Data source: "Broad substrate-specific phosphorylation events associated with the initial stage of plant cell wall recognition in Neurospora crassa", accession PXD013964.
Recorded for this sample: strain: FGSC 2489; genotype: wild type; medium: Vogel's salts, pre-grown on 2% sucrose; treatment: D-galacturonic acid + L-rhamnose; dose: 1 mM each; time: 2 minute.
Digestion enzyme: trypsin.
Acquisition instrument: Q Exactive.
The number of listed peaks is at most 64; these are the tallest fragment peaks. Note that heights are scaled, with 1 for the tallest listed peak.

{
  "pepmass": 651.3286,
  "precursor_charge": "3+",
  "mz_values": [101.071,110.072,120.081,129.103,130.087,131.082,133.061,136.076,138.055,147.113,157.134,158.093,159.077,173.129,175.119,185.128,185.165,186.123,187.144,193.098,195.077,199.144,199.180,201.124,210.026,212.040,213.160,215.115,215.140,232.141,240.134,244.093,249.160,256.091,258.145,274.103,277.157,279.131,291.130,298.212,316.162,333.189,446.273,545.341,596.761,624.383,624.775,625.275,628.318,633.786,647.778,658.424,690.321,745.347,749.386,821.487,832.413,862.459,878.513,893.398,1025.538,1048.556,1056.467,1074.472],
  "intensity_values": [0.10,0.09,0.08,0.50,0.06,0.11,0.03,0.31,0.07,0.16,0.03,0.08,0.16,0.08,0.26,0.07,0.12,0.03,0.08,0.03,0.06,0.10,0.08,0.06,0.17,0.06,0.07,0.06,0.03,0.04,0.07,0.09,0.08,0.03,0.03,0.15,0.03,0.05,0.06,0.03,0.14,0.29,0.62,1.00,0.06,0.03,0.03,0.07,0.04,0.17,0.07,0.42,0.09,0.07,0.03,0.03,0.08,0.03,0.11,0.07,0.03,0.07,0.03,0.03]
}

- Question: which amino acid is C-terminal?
  The residue is arginine (R).

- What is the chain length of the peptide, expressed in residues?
  18 residues in total.

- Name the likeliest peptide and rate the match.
  1. TGDQGKKDEDGYIVITGR: 0.99

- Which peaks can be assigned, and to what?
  {"Q immonium": 101.071, "a2": 131.082, "Y immonium": 136.076, "y1-NH3": 158.093, "b2": 159.077, "y1": 175.119, "IV-CO internal": 185.165, "GK internal": 186.123, "IT-CO internal": 187.144, "IV internal": 213.160, "y2-NH3": 215.115, "IT internal": 215.140, "y2": 232.141, "DQ internal": 244.093, "YI-CO internal": 249.160, "b3-H2O": 256.091, "b3": 274.103, "YI internal": 277.157, "y3-NH3": 316.162, "y3": 333.189, "y4": 446.273, "y5": 545.341, "b12(2+)": 647.778, "y6": 658.424, "b14-NH3(2+)": 745.347, "y7": 821.487, "y8": 878.513, "b10-H2O": 1056.467, "b10": 1074.472}

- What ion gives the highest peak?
  The ion observed at m/z 545.341 is y5. It represents the last 5 residues (VITGR), charge 1+.

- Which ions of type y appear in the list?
  y1, y2, y3, y4, y5, y6, y7 and y8.